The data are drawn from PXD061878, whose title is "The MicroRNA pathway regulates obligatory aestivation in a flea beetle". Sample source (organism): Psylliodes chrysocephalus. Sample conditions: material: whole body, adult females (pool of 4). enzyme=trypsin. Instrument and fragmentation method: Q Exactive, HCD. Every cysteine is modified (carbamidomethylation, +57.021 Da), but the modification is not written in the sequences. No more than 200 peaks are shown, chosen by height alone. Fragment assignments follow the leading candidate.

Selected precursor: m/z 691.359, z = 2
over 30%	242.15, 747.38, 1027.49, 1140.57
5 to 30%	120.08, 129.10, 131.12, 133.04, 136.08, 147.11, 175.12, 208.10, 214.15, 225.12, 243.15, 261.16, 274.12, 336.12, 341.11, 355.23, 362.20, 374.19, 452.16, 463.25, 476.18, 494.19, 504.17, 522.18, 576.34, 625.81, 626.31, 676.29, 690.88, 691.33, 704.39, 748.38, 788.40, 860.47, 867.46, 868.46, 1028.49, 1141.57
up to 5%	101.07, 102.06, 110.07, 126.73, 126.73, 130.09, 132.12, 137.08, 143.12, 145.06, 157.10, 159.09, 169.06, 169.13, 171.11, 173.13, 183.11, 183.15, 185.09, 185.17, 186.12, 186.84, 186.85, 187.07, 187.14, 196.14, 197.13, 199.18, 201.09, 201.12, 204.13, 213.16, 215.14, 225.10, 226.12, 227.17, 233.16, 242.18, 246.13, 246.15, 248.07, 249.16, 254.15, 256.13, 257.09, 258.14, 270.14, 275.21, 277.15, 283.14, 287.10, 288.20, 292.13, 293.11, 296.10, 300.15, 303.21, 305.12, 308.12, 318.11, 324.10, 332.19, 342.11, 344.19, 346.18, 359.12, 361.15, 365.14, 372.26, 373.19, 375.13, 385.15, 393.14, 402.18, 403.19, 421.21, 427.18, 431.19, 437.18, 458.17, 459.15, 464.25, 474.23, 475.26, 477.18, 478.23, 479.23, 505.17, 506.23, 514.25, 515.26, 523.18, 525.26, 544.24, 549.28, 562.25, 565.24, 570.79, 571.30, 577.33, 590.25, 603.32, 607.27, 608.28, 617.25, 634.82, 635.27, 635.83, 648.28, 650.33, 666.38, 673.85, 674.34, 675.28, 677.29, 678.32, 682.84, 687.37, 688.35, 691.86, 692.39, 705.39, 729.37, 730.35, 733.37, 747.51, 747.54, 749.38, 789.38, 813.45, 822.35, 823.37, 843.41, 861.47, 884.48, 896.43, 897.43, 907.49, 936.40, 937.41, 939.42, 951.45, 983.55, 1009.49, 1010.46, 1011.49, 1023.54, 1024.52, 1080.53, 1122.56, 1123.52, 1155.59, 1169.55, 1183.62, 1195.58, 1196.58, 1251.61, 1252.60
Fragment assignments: 147.11 is y(1) +K, 204.13 is y(2) +G, 261.16 is y(3) +G, 362.20 is y(4) +T, 463.25 is y(5) +T, 576.34 is y(6) +L, 704.39 is y(7) +Q, 867.46 is y(8) +Y, 1027.49 is y(9) +C, 514.25 is y(9)^2, 1140.57 is y(10) +I, 570.79 is y(10)^2, 634.82 is y(11)^2 +Q, 242.15 is b(2) +LQ, 355.23 is b(3) +I, 678.32 is b(5) +CY, 129.10 is y(1)-18, 130.09 is y(1)-17, 186.12 is y(2)-18, 344.19 is y(4)-18, 687.37 is y(7)-17, 1010.46 is y(9)-17, 1122.56 is y(10)-18, 1251.61 is y(11)-17, 625.81 is y(11)-18^2, 225.12 is b(2)-17, 214.15 is a(2), 187.14 is internal LT-28, 197.13 is internal LT-18, 215.14 is internal LT, 246.13 is internal IC-28, 274.12 is internal IC, 292.13 is internal YQ, 296.10 is internal CY-28, 324.10 is internal CY, 402.18 is internal QIC, 437.18 is internal ICY, 452.16 is internal CYQ, 565.24 is internal QICY, 101.07 is Q immonium, 133.04 is C(cam) immonium, 136.08 is Y immonium, 137.08 is Y immonium M+1, 226.12 is b(2)-17 M+1, 243.15 is b(2) M+1, 464.25 is y(5) M+1, 577.33 is y(6) M+1, 626.31 is y(11)-18^2 M+1, 868.46 is y(8) M+1, 1028.49 is y(9) M+1, 1141.57 is y(10) M+1
Rank 1: LQICYQLTTGGK
Probability: 99%
Modified residues: only the fixed ones
Chemical formula: C60H100N16O19S
Explained intensity: 46%
Bonds covered: 11 of 11
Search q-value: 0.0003
Protein's organism: Psylliodes chrysocephalus
Neutral mass: 1380.703 Da
Residues the ladder does not order: none